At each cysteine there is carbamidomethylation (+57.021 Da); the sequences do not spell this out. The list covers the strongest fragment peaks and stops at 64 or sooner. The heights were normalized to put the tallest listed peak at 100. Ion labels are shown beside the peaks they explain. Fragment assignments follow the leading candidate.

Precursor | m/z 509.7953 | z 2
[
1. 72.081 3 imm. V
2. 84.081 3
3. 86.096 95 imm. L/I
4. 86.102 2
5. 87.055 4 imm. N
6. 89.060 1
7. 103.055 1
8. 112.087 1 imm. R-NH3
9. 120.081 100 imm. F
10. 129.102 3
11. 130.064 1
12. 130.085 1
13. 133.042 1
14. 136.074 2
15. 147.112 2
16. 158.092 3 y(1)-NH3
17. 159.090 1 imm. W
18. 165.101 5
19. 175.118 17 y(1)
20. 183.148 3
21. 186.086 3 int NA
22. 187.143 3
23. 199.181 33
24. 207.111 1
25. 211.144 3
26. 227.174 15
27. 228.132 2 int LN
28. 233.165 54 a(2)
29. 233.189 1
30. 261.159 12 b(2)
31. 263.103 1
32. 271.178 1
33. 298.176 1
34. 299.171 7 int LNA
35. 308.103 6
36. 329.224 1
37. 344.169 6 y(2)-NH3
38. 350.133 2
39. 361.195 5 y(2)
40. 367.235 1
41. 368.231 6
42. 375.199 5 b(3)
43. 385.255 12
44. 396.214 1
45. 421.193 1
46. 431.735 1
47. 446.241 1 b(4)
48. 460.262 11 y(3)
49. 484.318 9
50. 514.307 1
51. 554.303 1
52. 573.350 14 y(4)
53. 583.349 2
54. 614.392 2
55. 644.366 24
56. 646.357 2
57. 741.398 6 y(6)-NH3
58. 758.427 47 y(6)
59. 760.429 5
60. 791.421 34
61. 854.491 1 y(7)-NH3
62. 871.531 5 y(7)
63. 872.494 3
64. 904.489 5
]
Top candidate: FLNALVWR
Confidence in the match: high, 99%
Mods: none | Elemental formula: C50H75N13O10 | Matched intensity: 67% | Bond coverage: 7 of 7 | Protein's organism: Saccharomyces cerevisiae | Observed mass: 1017.576 Da

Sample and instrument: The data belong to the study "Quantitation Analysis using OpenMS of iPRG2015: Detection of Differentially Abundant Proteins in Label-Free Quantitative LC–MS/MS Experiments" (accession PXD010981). Sample from Saccharomyces cerevisiae. Experimental condition: strain: S288c (ATCC 204508); material: tryptic digest of whole cells with spiked-in protein digests; spike-in mixture: sample 1. Enzyme used for proteolysis: trypsin. The peptide ions were fragmented by HCD; the mass spectrometer was Q Exactive.